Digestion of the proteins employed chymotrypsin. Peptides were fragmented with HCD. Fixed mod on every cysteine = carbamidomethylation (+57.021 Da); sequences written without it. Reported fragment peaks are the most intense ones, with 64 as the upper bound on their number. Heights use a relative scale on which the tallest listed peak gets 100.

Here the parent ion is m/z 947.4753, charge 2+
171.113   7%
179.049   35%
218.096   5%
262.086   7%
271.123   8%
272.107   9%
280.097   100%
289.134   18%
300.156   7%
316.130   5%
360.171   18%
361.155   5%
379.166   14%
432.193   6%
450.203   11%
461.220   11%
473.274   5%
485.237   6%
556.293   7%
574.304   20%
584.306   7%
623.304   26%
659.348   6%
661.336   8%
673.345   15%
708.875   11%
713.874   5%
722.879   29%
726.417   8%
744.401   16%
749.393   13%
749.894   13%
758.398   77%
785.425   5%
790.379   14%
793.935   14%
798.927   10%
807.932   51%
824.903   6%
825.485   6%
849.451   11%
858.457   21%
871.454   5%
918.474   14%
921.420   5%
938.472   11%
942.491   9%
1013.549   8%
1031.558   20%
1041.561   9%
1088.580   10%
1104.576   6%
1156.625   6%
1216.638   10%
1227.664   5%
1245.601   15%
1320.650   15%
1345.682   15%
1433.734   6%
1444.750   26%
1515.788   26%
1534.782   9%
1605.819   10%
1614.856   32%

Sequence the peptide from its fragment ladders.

Precursor record: m/z 947.4753 | charge 2+ | neutral mass 1892.936 Da.

Start at 19.018 (water plus a proton) and follow the y series from the C-terminus:
y1 179.049: +160.031 = C(+57.02)
y2 280.097: +101.048 = T
y3 379.166: +99.069 = V
y4 450.203: +71.037 = A
y ion 1104.576: +654.373 = a gap (residues unknown)
y ion 1320.650: +216.074 = perhaps D + T, or E + S (order unknown)
y ion 1433.734: +113.084 = L/I
y ion 1534.782: +101.048 = T
y ion 1605.819: +71.037 = A
Mass difference, last y ion to MH+: 288.12 = perhaps C(+57.02) + K (order unknown)

b ions, from the N-terminus, starting at a proton (1.007):
b2 289.134: +288.127 = perhaps C(+57.02) + K (order unknown)
b3 360.171: +71.037 = A
b4 461.220: +101.049 = T
b5 574.304: +113.084 = L/I
b6 661.336: +87.032 = S
b7 790.379: +129.043 = E
b8 918.474: +128.095 = K
b9 1031.558: +113.084 = L/I
b10 1088.580: +57.022 = G
b ion 1216.638: +128.058 = perhaps Q, or A + G (order unknown)
b ion 1345.682: +129.044 = E
b ion 1444.750: +99.068 = V
b ion 1515.788: +71.038 = A
b ion 1614.856: +99.068 = V
(MH+ - H2O) less the final b ion: 261.08 = perhaps C(+57.02) + T, or M(+15.99) + N (order unknown)

So far the sequence reads {288.127}ATLSEKLG{128.058}EVAVTC, with masses in place of the unread parts. L is written for L/I.

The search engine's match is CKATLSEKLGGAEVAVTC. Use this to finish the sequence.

288.127: C[+57.0215]K, 288.126 by calculation
128.058: GA, 128.059 by calculation
Whole peptide: calculated 1892.934 Da, measured 1892.936.

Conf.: very strong
Annotated peaks:
* 179.049 = y_1
* 280.097 = y_2
* 379.166 = y_3
* 450.203 = y_4
* 1104.576 = y_11
* 1320.650 = y_13
* 1433.734 = y_14
* 1534.782 = y_15
* 1605.819 = y_16
* 289.134 = b_2
* 360.171 = b_3
* 461.220 = b_4
* 574.304 = b_5
* 661.336 = b_6
* 790.379 = b_7
* 918.474 = b_8
* 1031.558 = b_9
* 1088.580 = b_10
* 1216.638 = b_12
* 1345.682 = b_13
* 673.345 = b_13(2+)
* 1444.750 = b_14
* 722.879 = b_14(2+)
* 1515.788 = b_15
* 758.398 = b_15(2+)
* 1614.856 = b_16
* 807.932 = b_16(2+)
* 858.457 = b_17(2+)
* 262.086 = y_2-H2O
* 361.155 = y_3-H2O
* 432.193 = y_4-H2O
* 271.123 = b_2-H2O
* 272.107 = b_2-NH3
* 556.293 = b_5-H2O
* 1013.549 = b_9-H2O
* 713.874 = b_14-H2O(2+)
* 749.393 = b_15-H2O(2+)
* 798.927 = b_16-H2O(2+)
* 849.451 = b_17-H2O(2+)
* 938.472 = parent-H2O(2+)
* 171.113 = int LG
* 300.156 = int AEV
* 749.894 = b_15-H2O(2+) M+1